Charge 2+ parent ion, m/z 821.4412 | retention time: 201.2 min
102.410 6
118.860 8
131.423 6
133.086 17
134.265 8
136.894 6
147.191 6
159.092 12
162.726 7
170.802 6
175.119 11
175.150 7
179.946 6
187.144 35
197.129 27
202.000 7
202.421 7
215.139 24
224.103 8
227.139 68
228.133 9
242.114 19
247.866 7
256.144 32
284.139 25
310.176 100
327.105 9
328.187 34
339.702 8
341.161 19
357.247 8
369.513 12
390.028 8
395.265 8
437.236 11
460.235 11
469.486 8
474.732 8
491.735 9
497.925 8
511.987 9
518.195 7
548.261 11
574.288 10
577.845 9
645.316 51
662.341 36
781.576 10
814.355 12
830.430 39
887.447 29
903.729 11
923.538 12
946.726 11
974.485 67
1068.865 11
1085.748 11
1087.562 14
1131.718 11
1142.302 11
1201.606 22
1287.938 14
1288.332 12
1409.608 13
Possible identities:
#1 [+42.0106]-ALTLNLSGPAPWGFR (0.99)
Mods: acetylation on the N-terminus; Chemical formula: C77H116N20O20; Calculated monoisotopic mass: 1640.8675 Da; Precursor error: +0.2 ppm; Explained intensity: 64%; Cleavages seen: 9 of 14; Observed mass: 1640.868 Da
Peak identities:
y_1: 175.12
y_5: 662.34
y_7: 830.43
y_8: 887.45
y_9: 974.49
y_10: 1087.56
y_11: 1201.61
b_2: 227.14
b_3: 328.19
y_4-NH3: 548.26
y_5-NH3: 645.32
b_3-H2O: 310.18
internal LT-CO: 187.14
internal LT-H2O: 197.13
internal LT: 215.14
internal SGP-H2O: 224.10
internal LN: 228.13
internal SGP: 242.11
internal PW-CO: 256.14
internal PW: 284.14
internal PWG: 341.16
immonium W: 159.09

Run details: Species: Cyprinodon variegatus. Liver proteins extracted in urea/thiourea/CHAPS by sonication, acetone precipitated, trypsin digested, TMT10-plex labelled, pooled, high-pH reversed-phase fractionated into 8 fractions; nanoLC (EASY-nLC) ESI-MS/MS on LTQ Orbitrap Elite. Sample details: run type: fraction series; material: liver; sex: male; TMT mix: 5 ethinyl estradiol 100 ng/L pools and 5 solvent control (DMSO) pools; time: 7 days exposure. Proteolysis: trypsin. Acquisition instrument: LTQ Orbitrap Elite.